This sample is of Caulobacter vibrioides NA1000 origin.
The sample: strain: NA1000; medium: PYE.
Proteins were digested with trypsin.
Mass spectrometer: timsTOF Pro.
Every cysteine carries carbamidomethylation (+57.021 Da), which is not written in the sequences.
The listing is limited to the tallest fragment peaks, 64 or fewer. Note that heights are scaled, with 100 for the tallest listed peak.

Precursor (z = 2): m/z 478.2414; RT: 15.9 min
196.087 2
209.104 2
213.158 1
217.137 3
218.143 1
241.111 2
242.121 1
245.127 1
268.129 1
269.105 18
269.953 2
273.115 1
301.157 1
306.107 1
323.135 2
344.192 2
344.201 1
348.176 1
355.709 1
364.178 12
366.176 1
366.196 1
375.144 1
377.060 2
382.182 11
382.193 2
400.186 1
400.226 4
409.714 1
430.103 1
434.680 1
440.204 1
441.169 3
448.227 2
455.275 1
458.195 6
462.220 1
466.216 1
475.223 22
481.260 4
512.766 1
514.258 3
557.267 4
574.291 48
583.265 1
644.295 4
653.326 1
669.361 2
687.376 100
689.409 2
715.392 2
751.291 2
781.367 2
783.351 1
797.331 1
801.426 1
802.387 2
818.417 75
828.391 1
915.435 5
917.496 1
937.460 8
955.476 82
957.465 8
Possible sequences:
1. HMIVGQDR (0.99)
Monoisotopic mass: 954.4705 Da
Precursor error: -2.4 ppm
Intensity explained: 82%
Measured neutral mass: 954.468 Da
Cleavage: one end was not made by the enzyme
Order not fixed by the main ion series: G5-D7
Fragment ions:
196.087 2 ?
209.104 2 ?
213.158 1 int IV
217.137 3 ?
218.143 1 ?
241.111 2 a2
242.121 1 ?
245.127 1 ?
268.129 1 ?
269.105 18 b2
269.953 2 ?
273.115 1 y2-NH3
301.157 1 ?
306.107 1 ?
323.135 2 ?
344.192 2 y6++
344.201 1 int MIV
348.176 1 ?
355.709 1 ?
364.178 12 b3-H2O
366.176 1 ?
366.196 1 ?
375.144 1 ?
377.060 2 ?
382.182 11 b7-H2O++
382.193 2 b3
400.186 1 y3-H2O
400.226 4 ?
409.714 1 y7++
430.103 1 ?
434.680 1 ?
440.204 1 ?
441.169 3 ?
448.227 2 ?
455.275 1 ?
458.195 6 y4-NH3
462.220 1 ?
466.216 1 ?
475.223 22 y4
481.260 4 b4
512.766 1 ?
514.258 3 ?
557.267 4 y5-NH3
574.291 48 y5
583.265 1 ?
644.295 4 ?
653.326 1 ?
669.361 2 y6-H2O
687.376 100 y6
689.409 2 ?
715.392 2 ?
751.291 2 ?
781.367 2 b7
783.351 1 ?
797.331 1 ?
801.426 1 ?
802.387 2 ?
818.417 75 y7
828.391 1 ?
915.435 5 ?
917.496 1 ?
937.460 8 ?
955.476 82 precursor
957.465 8 ?